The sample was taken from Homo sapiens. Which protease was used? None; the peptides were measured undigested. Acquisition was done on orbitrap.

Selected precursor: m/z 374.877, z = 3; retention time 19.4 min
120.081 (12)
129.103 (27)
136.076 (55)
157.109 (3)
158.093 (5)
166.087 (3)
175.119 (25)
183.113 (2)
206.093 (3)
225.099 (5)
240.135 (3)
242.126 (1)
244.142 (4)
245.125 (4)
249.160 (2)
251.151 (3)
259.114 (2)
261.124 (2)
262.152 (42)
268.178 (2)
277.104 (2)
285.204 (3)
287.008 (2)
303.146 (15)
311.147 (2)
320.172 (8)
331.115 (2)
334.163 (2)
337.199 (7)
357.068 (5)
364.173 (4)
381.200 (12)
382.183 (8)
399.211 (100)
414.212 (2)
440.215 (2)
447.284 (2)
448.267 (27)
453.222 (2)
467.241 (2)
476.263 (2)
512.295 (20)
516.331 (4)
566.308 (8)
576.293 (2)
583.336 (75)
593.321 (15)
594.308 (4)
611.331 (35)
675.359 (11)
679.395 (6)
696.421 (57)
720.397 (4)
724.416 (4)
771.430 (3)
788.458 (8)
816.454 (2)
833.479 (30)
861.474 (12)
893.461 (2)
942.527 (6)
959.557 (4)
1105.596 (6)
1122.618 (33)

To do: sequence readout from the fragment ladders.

Neutral mass 1121.609 Da (precursor m/z 374.877, 3+).

Reading the y ions from the C-terminus, with water plus a proton (19.018) as the start:
y1 175.119: +156.101 = R
y2 262.152: +87.033 = S
y3 399.211: +137.059 = H
y4 512.295: +113.084 = L/I
y5 675.359: +163.064 = Y
y7 959.557: +284.198 = a mass that would fit K + R
Delta mass, final y ion to intact peptide (MH+): 163.06 = Y

b series, read from the N-terminus, starting from a proton (1.007):
b2 320.172: +319.165 = a mass that would fit R + Y
b3 448.267: +128.095 = K
b4 611.331: +163.064 = Y
b5 724.416: +113.085 = L/I
b6 861.474: +137.058 = H
From the final b ion to the whole peptide (MH+ minus water): 243.13 = a mass that would fit D + K, or R + S

b 320.172 plus y 959.557 differs from the neutral mass plus two protons by 156.11 = R

The peptide comes out as YRKYIHSR, calculated mass 1121.609 Da. The masses do not tell L from I, so that choice is not read from the ladders.

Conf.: firm
Marked peaks: 175.119 [y_1] | 262.152 [y_2] | 399.211 [y_3] | 512.295 [y_4] | 675.359 [y_5] | 959.557 [y_7] | 320.172 [b_2] | 448.267 [b_3] | 611.331 [b_4] | 724.416 [b_5] | 861.474 [b_6] | 157.109 [y_1-18] | 158.093 [y_1-17] | 244.142 [y_2-18] | 245.125 [y_2-17] | 381.200 [y_3-18] | 382.183 [y_3-17] | 942.527 [y_7-17] | 303.146 [b_2-17] | 593.321 [b_4-18] | 594.308 [b_4-17] | 583.336 [a_4] | 696.421 [a_5] | 833.479 [a_6] | 1122.618 [precursor] | 225.099 [int(HS)] | 251.151 [int(IH)] | 285.204 [int(RK)] | 414.212 [int(YIH)] | 136.076 [imm. Y]